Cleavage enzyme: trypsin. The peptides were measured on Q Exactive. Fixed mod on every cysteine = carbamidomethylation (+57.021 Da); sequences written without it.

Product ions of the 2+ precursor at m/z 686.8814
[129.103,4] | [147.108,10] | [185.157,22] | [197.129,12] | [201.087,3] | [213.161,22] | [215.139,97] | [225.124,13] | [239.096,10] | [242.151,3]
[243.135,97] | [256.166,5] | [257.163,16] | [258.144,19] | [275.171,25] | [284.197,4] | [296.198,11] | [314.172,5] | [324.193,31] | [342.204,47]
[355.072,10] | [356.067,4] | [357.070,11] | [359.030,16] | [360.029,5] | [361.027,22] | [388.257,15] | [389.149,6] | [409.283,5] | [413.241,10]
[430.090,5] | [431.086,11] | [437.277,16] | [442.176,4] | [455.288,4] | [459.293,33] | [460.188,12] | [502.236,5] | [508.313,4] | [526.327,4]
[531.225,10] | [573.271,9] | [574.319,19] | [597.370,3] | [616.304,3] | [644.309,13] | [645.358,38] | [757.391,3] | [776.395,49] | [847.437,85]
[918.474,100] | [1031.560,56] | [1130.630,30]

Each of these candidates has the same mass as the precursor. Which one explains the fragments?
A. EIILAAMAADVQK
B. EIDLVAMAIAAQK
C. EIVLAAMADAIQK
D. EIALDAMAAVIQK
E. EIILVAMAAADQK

C

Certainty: 99%
Annotated peaks: 129.103 = y1-18, 213.161 = IV internal, 215.139 = a2, 225.124 = b2-18, 242.151 = IQ internal, 243.135 = b2, 256.166 = LAA internal, 257.163 = y2-18, 258.144 = y2-17, 275.171 = y2, 284.197 = VLA internal, 324.193 = b3-18, 342.204 = b3, 388.257 = y3, 389.149 = AMAD internal, 437.277 = b4-18, 455.288 = b4, 459.293 = y4, 508.313 = b5-18, 526.327 = b5, 574.319 = y5, 645.358 = y6, 776.395 = y7, 847.437 = y8, 918.474 = y9, 1031.560 = y10, 1130.630 = y11